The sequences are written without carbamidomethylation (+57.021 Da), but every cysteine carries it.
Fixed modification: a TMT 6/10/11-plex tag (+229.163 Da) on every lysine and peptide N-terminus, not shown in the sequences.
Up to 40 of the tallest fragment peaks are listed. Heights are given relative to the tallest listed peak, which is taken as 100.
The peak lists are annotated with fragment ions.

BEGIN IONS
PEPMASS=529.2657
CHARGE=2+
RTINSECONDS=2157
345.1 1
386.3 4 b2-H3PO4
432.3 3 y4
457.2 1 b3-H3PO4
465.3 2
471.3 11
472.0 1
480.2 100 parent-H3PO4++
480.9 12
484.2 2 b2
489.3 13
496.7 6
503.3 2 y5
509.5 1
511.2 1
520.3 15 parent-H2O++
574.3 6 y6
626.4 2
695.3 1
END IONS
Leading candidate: SS(+79.97)AASLGR
Reliability: 0.60
Alternative assignments: S(+79.97)SAASLGR - 0.35
Species: Mus musculus

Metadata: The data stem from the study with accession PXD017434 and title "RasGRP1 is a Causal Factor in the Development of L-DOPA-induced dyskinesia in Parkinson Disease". Origin (species): Mus musculus. The digestion used trypsin. Precursors were fragmented using CID; instrument: Orbitrap Fusion. MS2 resolution: low (0.5 m/z tolerance).